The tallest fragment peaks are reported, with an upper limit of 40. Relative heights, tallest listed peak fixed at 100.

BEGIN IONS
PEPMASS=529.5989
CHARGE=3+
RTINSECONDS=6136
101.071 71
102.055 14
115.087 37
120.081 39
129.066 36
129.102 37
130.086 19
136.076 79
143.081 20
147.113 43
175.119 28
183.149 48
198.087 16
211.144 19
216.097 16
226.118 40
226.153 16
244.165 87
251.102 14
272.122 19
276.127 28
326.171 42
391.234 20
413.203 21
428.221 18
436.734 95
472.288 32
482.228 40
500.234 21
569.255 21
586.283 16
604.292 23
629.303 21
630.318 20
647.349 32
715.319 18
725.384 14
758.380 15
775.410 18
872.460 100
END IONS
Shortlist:
  PIDSSSQPQQQFPK, probability 99%
Monoisotopic mass: 1585.7736 Da
Bonds covered: 10 of 13
Species: Homo sapiens
Neutral mass: 1585.775 Da
Order taken from the database: P1-I2, S6-Q7
Annotated peaks: 872.460 is y7 | 436.734 is y7++ | 244.165 is y2 | 101.071 is immonium Q | 183.149 is a2 | 147.113 is y1 | 326.171 is b3 | 482.228 is b5-H2O | 226.118 is int QP | 120.081 is immonium F | 129.102 is y1-H2O | 647.349 is y5 | 629.303 is int PQQQF | 413.203 is b4 | 500.234 is b5 | 569.255 is b6-H2O | 391.234 is y3 | 630.318 is y5-NH3 | 130.086 is y1-NH3 | 211.144 is b2 | 428.221 is y7-NH3++ | 775.410 is y6 | 715.319 is b7 | 216.097 is int SQ | 198.087 is int SQ-H2O | 226.153 is y2-H2O | 758.380 is y6-NH3

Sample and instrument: Species sampled: Homo sapiens. Sample conditions: material: primary fallopian tube epithelial cells. Protease for the digest: trypsin. Note that fragmentation was by HCD.